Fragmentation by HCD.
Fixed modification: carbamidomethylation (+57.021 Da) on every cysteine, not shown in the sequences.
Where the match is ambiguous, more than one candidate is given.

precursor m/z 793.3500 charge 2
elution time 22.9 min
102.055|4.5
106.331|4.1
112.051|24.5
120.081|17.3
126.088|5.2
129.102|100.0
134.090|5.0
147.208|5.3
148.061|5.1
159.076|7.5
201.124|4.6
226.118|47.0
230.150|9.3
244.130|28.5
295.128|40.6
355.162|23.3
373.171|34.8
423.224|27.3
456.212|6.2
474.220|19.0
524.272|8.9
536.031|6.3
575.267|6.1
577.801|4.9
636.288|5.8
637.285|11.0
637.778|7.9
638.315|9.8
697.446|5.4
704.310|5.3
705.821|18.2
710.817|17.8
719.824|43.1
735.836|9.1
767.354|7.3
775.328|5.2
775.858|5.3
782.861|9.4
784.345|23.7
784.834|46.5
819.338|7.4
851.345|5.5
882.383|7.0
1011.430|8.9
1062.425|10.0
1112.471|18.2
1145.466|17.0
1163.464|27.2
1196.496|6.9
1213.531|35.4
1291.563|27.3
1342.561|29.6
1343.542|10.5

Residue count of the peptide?
13 amino acid residues.

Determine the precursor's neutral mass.
Neutral mass: 1584.685 Da; formula: (m/z − 1.00728) × 2.

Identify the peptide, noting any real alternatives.
DKETTEN[Deamidated]ENTKFE [almost certain, 99%]

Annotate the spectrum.
102.06 = immonium E, 120.08 = immonium F, 148.06 = y1, 226.12 = b2-H2O, 230.15 = TK internal, 244.13 = b2, 295.13 = y2, 355.16 = b3-H2O, 373.17 = b3, 423.22 = y3, 456.21 = b4-H2O, 474.22 = b4, 524.27 = y4, 575.27 = b5, 637.29 = b11-H2O^2, 637.78 = b11-NH3^2, 638.32 = y5, 704.31 = b6, 710.82 = b12-H2O^2, 719.82 = b12^2, 735.84 = y12^2, 767.35 = y6, 784.35 = precursor-H2O^2, 784.83 = precursor-NH3^2, 819.34 = b7, 882.38 = y7, 1011.43 = y8, 1062.43 = b9, 1112.47 = y9, 1145.47 = b10-H2O, 1163.46 = b10, 1196.50 = y10-NH3, 1213.53 = y10, 1291.56 = b11, 1342.56 = y11

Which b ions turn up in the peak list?
b2, b3, b4, b5, b6, b7, b9, b10, b11 and b12.

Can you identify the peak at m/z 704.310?
Peak at m/z 704.310, assigned b6: the first 6 residues (DKETTE), charge 1+.

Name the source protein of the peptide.
Secretogranin-1 (CHGB, P05060), residues 70 to 82.

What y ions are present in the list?
y1, y2, y3, y4, y5, y6, y7, y8, y9, y10, y11 and y12.